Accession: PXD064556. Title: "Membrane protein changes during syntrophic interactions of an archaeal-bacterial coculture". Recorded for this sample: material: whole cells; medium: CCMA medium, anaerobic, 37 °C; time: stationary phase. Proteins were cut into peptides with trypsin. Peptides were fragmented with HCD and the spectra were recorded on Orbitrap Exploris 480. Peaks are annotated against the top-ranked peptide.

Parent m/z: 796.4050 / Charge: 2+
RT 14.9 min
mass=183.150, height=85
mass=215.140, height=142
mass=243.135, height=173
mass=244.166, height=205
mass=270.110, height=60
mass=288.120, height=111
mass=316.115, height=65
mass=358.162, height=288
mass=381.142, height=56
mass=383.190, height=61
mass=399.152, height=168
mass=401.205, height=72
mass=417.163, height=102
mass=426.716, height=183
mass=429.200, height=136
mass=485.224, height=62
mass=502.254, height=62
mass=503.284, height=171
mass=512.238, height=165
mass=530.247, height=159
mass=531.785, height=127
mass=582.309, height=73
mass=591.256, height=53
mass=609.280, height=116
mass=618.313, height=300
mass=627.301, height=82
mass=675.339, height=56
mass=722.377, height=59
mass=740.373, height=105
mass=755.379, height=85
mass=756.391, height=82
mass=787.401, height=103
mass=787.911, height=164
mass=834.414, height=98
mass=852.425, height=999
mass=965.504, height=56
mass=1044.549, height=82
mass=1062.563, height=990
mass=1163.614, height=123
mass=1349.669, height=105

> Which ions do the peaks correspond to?
215.14 -> a2 | 243.14 -> b2 | 244.17 -> y2 | 270.11 -> int. DAT-H2O | 288.12 -> int. DAT | 316.12 -> int. EDA | 358.16 -> b3 | 401.21 -> a4 | 417.16 -> int. EDAT | 426.72 -> y8 2+ | 429.20 -> b4 | 502.25 -> a5 | 503.28 -> y5 | 512.24 -> b5-H2O | 530.25 -> b5 | 531.79 -> y10 2+ | 582.31 -> y11 2+ | 618.31 -> y6 | 627.30 -> b6 | 675.34 -> y13 2+ | 722.38 -> b7-H2O | 755.38 -> y7 | 787.40 -> precursor-H2O 2+ | 834.41 -> y8-H2O | 852.43 -> y8 | 965.50 -> y9 | 1044.55 -> y10-H2O | 1062.56 -> y10 | 1163.61 -> y11 | 1349.67 -> y13

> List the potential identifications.
IEDATPIPHDGTTPK (almost certain, 99%)

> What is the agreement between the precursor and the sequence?
With a calculated m/z of 796.4018, the error comes to +4.1 ppm.